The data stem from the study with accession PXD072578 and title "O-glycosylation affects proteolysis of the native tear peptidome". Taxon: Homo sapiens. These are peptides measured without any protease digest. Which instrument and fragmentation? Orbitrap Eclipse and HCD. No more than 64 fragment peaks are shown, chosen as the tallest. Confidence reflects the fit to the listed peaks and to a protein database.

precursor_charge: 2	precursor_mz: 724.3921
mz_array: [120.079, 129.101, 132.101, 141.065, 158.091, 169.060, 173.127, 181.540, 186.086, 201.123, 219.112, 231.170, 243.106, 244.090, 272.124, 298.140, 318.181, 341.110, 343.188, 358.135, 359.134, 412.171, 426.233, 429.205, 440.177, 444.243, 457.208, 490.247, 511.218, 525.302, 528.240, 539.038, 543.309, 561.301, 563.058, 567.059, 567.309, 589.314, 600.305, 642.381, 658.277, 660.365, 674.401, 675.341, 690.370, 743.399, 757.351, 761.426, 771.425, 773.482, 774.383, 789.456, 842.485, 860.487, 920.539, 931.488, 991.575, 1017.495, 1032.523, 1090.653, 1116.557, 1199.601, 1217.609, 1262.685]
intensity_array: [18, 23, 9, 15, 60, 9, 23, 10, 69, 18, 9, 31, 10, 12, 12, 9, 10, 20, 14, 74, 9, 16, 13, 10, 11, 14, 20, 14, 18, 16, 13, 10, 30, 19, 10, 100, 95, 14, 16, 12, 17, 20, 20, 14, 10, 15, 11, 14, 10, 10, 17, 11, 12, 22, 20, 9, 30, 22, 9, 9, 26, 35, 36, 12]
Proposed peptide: NAGDVAFVKDVTVL
ID confidence: 99%
Modifications: none | Elemental formula: C65H106N16O21 | Error: -1.5 ppm | Intensity explained: 57% | Cleavages seen: 11 of 13 | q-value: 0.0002 | Source protein: Lactotransferrin (LTF, P02788) | Location: 557-570 | Residues whose order the peaks leave open: N1-A2, K9-D10
Peak annotations: b4 at 358.135; b2 at 186.086; a2 at 158.091; b12 at 1217.609; b12-H2O at 1199.601; y2 at 231.170; y9 at 991.575; b11 at 1116.557; int. VT-CO at 173.127; b10 at 1017.495; b5 at 457.208; y8 at 920.539; b4-NH3 at 341.110; y6 at 674.401; imm. F at 120.079; int. VT at 201.123; b6-NH3 at 511.218; b7-NH3 at 658.277; b8 at 774.383; b12-H2O++ at 600.305; int. KDVT at 444.243; b6 at 528.240; y12 at 1262.685; int. GDV at 272.124; int. AGD at 244.090; b5-NH3 at 440.177; b8-NH3 at 757.351; y7 at 773.482; a5 at 429.205; b3 at 243.106; int. VAF at 318.181; y10 at 1090.653; y1 at 132.101; b2-NH3 at 169.060; int. AF at 219.112